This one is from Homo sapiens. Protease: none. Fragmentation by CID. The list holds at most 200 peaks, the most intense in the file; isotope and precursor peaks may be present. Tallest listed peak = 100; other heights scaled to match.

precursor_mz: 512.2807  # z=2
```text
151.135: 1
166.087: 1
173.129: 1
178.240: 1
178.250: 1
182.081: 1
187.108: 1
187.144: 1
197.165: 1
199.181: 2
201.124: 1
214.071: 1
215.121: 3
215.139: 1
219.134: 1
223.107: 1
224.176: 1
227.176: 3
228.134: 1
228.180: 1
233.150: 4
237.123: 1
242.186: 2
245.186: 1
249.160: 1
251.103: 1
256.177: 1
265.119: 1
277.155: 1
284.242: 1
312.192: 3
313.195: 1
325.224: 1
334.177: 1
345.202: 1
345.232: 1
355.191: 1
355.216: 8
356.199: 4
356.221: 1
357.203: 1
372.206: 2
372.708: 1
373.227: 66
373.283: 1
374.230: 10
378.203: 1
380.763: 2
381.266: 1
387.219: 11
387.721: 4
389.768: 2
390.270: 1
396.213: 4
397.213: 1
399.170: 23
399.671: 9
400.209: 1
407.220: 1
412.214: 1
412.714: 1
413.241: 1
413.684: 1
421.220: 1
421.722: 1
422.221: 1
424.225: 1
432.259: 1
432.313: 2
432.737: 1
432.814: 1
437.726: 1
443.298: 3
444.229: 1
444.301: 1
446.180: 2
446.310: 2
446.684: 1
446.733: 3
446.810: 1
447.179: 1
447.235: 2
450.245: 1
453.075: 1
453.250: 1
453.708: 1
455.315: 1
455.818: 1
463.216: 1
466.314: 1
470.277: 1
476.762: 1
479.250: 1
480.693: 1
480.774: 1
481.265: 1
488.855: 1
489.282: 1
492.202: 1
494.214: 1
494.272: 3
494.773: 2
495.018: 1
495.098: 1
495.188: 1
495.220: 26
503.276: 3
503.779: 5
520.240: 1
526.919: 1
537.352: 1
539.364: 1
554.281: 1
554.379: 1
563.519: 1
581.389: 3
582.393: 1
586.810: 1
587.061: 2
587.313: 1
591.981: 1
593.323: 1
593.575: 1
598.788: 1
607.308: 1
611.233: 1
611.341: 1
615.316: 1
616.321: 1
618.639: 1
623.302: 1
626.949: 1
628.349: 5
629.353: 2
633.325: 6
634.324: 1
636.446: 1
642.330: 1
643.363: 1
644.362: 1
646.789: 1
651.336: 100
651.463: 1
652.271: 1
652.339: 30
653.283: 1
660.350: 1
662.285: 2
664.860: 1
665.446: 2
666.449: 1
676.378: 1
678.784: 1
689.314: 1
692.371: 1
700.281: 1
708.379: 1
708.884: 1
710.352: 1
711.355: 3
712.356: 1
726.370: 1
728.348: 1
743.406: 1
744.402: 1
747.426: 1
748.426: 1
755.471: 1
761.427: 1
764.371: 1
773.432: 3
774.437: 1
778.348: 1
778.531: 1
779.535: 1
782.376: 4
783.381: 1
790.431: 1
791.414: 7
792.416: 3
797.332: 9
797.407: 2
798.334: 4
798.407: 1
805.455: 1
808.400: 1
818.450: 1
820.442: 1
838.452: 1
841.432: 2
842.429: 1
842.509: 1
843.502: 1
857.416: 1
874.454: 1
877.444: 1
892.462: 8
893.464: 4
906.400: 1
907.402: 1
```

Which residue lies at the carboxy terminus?
Leucine or isoleucine (L/I)

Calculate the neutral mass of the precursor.
1022.547 Da, which is the difference m/z − 1.00728 multiplied by 2.

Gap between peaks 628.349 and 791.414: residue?
Peak-to-peak difference 163.065; matches tyrosine (Y), residue mass 163.063.

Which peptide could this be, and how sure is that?
KLMPGTYTL
Posterior probability: 99%

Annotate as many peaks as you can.
* 233.150 = y2
* 396.213 = y3
* 554.281 = y5
* 651.336 = y6
* 782.376 = y7
* 242.186 = b2
* 373.227 = b3
* 470.277 = b4
* 628.349 = b6
* 791.414 = b7
* 892.462 = b8
* 446.733 = b8²⁺
* 215.139 = y2-H2O
* 378.203 = y3-H2O
* 479.250 = y4-H2O
* 633.325 = y6-H2O
* 764.371 = y7-H2O
* 877.444 = y8-H2O
* 224.176 = b2-H2O
* 355.216 = b3-H2O
* 356.199 = b3-NH3
* 453.250 = b4-NH3
* 874.454 = b8-H2O
* 437.726 = b8-H2O²⁺
* 345.232 = a3
* 503.276 = precursor-H2O²⁺
* 237.123 = int. TY-CO
* 265.119 = int. TY
* 520.240 = int. PGTYT
* 356.221 = b3-H2O iso1
* 357.203 = b3-NH3 iso1
* 374.230 = b3 iso1
* 397.213 = y3 iso1
* 447.235 = b8²⁺ iso1
* 629.353 = b6 iso1
* 634.324 = y6-H2O iso1
* 652.339 = y6 iso1
* 783.381 = y7 iso1
* 792.416 = b7 iso1
* 893.464 = b8 iso1

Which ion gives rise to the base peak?
m/z 651.336 = y6; the last 6 residues (PGTYTL), charge 1+.

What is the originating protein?
Fibrillin-2 (FBN2, P35556), residues 2862 to 2870.